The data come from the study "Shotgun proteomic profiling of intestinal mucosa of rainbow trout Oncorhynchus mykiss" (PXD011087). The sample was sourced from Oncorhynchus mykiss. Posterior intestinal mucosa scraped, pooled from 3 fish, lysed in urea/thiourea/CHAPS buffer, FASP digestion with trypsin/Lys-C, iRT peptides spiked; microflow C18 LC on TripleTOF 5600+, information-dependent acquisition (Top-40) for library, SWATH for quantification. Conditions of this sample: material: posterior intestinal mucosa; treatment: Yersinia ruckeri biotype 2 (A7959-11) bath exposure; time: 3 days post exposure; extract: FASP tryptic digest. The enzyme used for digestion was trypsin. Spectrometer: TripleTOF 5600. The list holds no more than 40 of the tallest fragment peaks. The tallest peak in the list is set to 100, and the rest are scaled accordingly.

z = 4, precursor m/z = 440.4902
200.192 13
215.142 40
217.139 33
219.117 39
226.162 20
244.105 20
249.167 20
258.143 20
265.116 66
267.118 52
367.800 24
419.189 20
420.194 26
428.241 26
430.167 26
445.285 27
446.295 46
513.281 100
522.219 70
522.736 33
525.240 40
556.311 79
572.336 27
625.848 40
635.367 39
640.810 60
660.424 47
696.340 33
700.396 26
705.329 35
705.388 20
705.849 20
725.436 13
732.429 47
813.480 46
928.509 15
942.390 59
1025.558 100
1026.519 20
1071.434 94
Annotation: 1025.558 y8, 513.281 y8^2+, 813.480 y6, 215.142 b2, 572.336 y4, 700.396 y5, 928.509 y7
Matches:
1) TLYMPKPDIQHLFR: 0.99
Modified residues: none
Chemical formula: C82H127N21O20S
Monoisotopic mass: 1757.9287 Da
Precursor mass error: +1.7 ppm
Residues the ladder does not order: T1-L2, Y3-K6, H11-R14